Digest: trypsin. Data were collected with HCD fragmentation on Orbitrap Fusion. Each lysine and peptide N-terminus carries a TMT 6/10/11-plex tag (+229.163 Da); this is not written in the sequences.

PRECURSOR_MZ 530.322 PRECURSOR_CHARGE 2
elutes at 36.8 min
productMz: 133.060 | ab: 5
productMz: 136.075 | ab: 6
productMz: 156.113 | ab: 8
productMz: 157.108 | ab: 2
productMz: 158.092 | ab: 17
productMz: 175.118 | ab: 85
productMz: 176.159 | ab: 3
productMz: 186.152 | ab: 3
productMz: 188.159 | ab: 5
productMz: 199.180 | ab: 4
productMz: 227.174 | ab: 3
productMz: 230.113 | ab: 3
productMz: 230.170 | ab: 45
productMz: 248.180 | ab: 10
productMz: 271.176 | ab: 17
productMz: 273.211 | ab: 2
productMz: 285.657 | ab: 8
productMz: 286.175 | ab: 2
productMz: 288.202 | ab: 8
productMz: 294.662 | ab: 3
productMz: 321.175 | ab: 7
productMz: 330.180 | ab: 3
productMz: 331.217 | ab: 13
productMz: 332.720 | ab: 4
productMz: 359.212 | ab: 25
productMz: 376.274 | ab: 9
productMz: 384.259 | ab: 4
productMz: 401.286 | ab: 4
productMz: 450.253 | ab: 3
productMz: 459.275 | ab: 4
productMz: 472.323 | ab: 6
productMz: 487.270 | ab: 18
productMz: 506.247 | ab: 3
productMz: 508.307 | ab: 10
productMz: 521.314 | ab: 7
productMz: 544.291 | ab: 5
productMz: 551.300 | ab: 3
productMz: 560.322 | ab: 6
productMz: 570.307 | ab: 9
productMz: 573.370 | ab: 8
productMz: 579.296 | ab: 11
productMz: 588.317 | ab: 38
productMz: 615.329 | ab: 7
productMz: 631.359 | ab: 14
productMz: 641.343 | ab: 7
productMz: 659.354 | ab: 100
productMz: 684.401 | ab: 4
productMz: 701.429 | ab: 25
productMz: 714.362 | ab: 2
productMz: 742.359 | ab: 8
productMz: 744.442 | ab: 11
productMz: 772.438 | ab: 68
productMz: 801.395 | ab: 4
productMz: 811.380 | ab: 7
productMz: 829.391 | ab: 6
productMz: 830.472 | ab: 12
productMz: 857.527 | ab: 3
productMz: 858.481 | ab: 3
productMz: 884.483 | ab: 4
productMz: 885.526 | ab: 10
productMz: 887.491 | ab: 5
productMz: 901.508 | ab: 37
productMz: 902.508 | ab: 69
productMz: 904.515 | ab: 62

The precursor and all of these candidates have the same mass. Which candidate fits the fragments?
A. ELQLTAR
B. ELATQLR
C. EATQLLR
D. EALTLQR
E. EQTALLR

E, that is, EQTALLR.

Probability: 0.99
Assignments: 157.108 [y1-H2O]; 158.092 [y1-NH3]; 175.118 [y1]; 199.180 [int(LL-CO)]; 227.174 [int(LL)]; 230.113 [int(QT)]; 230.170 [tag ion]; 271.176 [y2-NH3]; 286.175 [int(TAL)]; 288.202 [y2]; 331.217 [a1]; 359.212 [b1]; 384.259 [y3-NH3]; 401.286 [y3]; 459.275 [a2]; 472.323 [y4]; 487.270 [b2]; 521.314 [precursor-H2O 2+]; 560.322 [a3]; 570.307 [b3-H2O]; 573.370 [y5]; 588.317 [b3]; 631.359 [a4]; 641.343 [b4-H2O]; 659.354 [b4]; 684.401 [y6-NH3]; 701.429 [y6]; 744.442 [a5]; 772.438 [b5]; 857.527 [a6]; 885.526 [b6]